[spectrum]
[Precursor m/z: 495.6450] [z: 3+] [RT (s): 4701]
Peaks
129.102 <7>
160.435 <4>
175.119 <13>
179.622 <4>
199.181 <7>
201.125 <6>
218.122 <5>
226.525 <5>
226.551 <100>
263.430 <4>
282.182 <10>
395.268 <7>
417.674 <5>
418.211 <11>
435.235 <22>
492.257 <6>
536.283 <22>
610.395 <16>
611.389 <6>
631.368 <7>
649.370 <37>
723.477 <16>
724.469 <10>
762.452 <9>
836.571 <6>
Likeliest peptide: SKIPLALILTPYR - 50%; SKLPLALILTPYR - 50%
Leucine and isoleucine cannot be told apart here.
Measured neutral mass: 1483.913 Da
Peaks accounted for for the first candidate:
| m/z | ion |
|---|---|
| 175.12 | y1 |
| 218.12 | y3(2+) |
| 282.18 | int. PLA |
| 395.27 | int. IPLA |
| 418.21 | y3-NH3 |
| 435.24 | y3 |
| 536.28 | y4 |
| 610.40 | b6 |
| 649.37 | y5 |
| 723.48 | b7 |
| 762.45 | y6 |

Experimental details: Sample from Fomitopsis pinicola. Proteins run briefly into SDS-PAGE, excised as a single band, trypsin digested; peptides analysed by LC-MS/MS on an Orbitrap (Q-Exactive HF / Exploris 480). The digesting enzyme was trypsin. Mass spectrometer: Orbitrap Exploris 480.